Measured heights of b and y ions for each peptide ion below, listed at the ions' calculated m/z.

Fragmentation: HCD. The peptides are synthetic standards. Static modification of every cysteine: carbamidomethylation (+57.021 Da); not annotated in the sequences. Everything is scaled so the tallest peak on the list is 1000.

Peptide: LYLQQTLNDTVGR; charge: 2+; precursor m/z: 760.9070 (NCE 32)
(175.119) 60 y1
(232.140) 210 y2
(277.155) 1000 b2
(331.209) 80 y3
(390.239) 180 b3
(432.257) 290 y4
(518.297) 60 b4
(547.283) 170 y5
(566.291) 20 y10++
(622.833) 20 y11++
(646.356) 30 b5
(661.326) 420 y6
(747.404) 10 b6
(774.410) 400 y7
(875.458) 760 y8
(1003.517) 770 y9
(1131.575) 440 y10
(1244.659) 320 y11
(1407.723) 20 y12

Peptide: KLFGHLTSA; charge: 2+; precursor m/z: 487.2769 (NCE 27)
(177.087) 728 y2
(242.186) 185 b2
(278.135) 395 y3
(292.171) 99 b5++
(348.713) 296 b6++
(389.255) 111 b3
(391.219) 173 y4
(399.237) 1000 b7++
(423.229) 12 y8++
(442.753) 555 b8++
(446.276) 37 b4
(528.278) 99 y5
(583.335) 445 b5
(585.299) 198 y6
(696.419) 432 b6
(732.367) 531 y7
(797.467) 272 b7
(845.452) 346 y8
(884.499) 25 b8

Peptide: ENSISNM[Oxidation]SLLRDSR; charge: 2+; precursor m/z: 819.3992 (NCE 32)
(175.119) 83 y1
(244.093) 28 b2
(262.151) 1000 y2
(331.125) 56 b3
(377.178) 28 y3
(754.878) 56 y13++
(1376.647) 194 b12

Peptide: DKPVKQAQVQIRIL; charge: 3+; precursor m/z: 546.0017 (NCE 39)
(132.102) 80 y1
(244.129) 220 b2
(245.186) 40 y2
(341.182) 30 b3
(348.706) 30 b6++
(384.224) 100 b7++
(401.287) 320 y3
(440.250) 70 b4
(514.371) 490 y4
(598.877) 510 y10++
(642.430) 1000 y5
(648.411) 80 y11++
(696.404) 50 b6
(696.938) 280 y12++
(741.498) 710 y6
(869.557) 450 y7
(940.594) 910 y8
(1068.652) 800 y9
(1196.747) 260 y10
(1295.816) 40 y11

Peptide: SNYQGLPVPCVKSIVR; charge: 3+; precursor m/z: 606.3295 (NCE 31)
(175.119) 50 y1
(202.082) 320 b2
(365.146) 120 b3
(431.252) 30 y7++
(474.303) 50 y4
(479.779) 1000 y8++
(529.313) 40 y9++
(550.226) 20 b5
(577.839) 360 y10++
(602.398) 50 y5
(634.381) 50 y11++
(662.892) 150 y12++
(701.467) 60 y6
(726.921) 50 y13++
(808.453) 20 y14++
(861.497) 40 y7
(958.550) 490 y8
(1057.619) 20 y9
(1154.671) 140 y10

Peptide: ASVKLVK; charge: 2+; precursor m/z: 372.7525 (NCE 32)
(147.113) 1000 y1
(159.076) 390 b2
(244.184) 30 y4++
(246.181) 500 y2
(258.145) 30 b3
(293.718) 180 y5++
(337.234) 710 y6++
(359.265) 640 y3
(386.240) 130 b4
(487.360) 930 y4
(499.324) 450 b5
(586.429) 460 y5
(598.392) 100 b6
(673.461) 480 y6

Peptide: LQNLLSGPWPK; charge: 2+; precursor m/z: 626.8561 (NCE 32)
(147.113) 60 y1
(242.150) 620 b2
(244.166) 440 y2
(356.193) 390 b3
(430.245) 40 y3
(469.277) 110 b4
(527.298) 100 y4
(570.314) 20 y10++
(582.361) 20 b5
(584.319) 290 y5
(671.351) 610 y6
(784.435) 590 y7
(897.519) 220 y8
(1011.562) 1000 y9
(1139.621) 30 y10

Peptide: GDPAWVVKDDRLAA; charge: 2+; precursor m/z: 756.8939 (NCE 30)
(161.092) 20 y2
(341.146) 190 b4
(430.277) 180 y4
(444.251) 20 y8++
(493.785) 50 y9++
(527.225) 250 b5
(545.304) 440 y5
(586.825) 170 y10++
(620.309) 80 b11++
(626.293) 460 b6
(660.331) 340 y6
(676.852) 40 b12++
(712.370) 80 b13++
(725.362) 180 b7
(788.426) 660 y7
(887.495) 1000 y8
(968.484) 70 b9
(986.563) 520 y9
(1172.642) 160 y10

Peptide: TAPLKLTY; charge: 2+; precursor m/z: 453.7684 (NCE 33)
(173.092) 300 b2
(182.081) 260 y1
(283.129) 90 y2
(367.726) 1000 y6++
(396.213) 20 y3
(524.308) 250 y4
(624.408) 10 b6
(637.392) 210 y5
(734.445) 210 y6

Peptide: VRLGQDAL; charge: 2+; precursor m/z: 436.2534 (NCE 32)
(132.102) 230 y1
(203.139) 50 y2
(256.177) 80 b2
(277.674) 30 b5++
(335.188) 60 b6++
(369.261) 20 b3
(426.282) 50 b4
(554.341) 110 b5
(669.368) 1000 b6
(740.405) 230 b7
(772.431) 10 y7